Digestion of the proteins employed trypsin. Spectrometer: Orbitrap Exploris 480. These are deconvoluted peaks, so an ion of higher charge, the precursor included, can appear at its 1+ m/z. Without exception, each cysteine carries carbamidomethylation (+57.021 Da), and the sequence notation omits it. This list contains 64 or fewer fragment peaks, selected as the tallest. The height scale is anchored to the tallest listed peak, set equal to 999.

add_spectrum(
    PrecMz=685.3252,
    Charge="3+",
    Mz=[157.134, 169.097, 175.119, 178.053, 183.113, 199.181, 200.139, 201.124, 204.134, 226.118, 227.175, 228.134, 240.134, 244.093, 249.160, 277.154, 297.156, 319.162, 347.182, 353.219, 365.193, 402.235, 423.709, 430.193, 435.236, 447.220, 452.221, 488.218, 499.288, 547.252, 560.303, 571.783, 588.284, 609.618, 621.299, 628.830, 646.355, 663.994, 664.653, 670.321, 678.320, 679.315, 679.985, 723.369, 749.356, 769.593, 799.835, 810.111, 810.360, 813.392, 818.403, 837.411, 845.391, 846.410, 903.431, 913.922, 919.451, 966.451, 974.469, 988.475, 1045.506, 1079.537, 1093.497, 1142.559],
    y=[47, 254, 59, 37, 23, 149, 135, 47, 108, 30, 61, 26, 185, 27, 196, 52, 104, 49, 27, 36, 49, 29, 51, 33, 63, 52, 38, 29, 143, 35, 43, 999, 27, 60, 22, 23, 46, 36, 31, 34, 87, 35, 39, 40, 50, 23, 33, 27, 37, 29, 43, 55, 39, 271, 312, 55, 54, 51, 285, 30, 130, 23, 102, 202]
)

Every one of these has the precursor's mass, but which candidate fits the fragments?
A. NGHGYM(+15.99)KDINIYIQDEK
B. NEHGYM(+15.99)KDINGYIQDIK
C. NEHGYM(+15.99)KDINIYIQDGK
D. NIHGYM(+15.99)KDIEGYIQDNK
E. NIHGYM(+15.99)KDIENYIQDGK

NIHGYM(+15.99)KDIENYIQDGK, candidate E. b and y ions with a match: 0 for A, 2 for B, 7 for C, 8 for D and 13 for E.

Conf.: near certain, 99%
Assignments:
* 200.139 = a2+
* 204.134 = y2+
* 228.134 = b2+
* 319.162 = y3+
* 347.182 = b3-H2O+
* 365.193 = b3+
* 430.193 = y4-NH3+
* 447.220 = y4+
* 488.218 = b8++
* 560.303 = y5+
* 609.618 = y15+++
* 663.994 = parent-CH4SO+++
* 723.369 = y6+
* 813.392 = y14-CH4SO++
* 837.411 = y7+
* 845.391 = y14++
* 913.922 = y15++
* 966.451 = y8+
* 1079.537 = y9+